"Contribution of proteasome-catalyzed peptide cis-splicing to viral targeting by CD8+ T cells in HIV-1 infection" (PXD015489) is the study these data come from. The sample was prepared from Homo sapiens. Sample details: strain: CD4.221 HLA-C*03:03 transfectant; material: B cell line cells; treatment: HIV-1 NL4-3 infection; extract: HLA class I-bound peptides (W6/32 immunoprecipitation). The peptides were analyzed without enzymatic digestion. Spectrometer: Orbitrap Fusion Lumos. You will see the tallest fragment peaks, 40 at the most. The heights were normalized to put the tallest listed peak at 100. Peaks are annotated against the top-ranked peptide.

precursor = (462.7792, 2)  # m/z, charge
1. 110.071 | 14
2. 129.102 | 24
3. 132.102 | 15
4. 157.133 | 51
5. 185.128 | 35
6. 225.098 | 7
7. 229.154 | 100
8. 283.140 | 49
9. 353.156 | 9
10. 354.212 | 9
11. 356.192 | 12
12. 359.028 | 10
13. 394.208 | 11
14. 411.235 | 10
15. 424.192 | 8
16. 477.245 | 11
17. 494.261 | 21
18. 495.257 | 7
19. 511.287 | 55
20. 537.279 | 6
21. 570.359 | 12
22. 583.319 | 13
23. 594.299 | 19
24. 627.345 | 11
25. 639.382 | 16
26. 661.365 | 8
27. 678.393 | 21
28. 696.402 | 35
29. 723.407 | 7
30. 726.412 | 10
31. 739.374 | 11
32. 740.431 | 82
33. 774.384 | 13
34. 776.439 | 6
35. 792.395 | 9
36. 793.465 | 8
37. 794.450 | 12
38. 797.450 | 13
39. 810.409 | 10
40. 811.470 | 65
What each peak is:
| m/z | ion |
|---|---|
| 132.102 | y1 +L |
| 229.154 | y2 +P |
| 511.287 | y5 +PGQ |
| 639.382 | y6 +K |
| 740.431 | y7 +T |
| 811.470 | y8 +A |
| 185.128 | b2 +IA |
| 696.402 | b7 |
| 494.261 | y5-NH3 |
| 723.407 | y7-NH3 |
| 678.393 | b7-H2O |
| 157.133 | a2 |
| 283.140 | int PGQ |
| 411.235 | int KPGQ |
Possible peptides: {"IATKPGQPL": "99%"}
Modifications: none | Formula: C42H73N11O12 | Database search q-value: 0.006 | From protein: Zinc finger protein 800 (ZNF800, Q2TB10) | Protein positions: 322-330 | Measured neutral mass: 923.544 Da
Likely co-fragmented peptide: LASHQGPTL, 2+, precursor 462.25. Ions: b5 537.279, b6 594.299, y7 739.374, b8 792.395, y8 810.409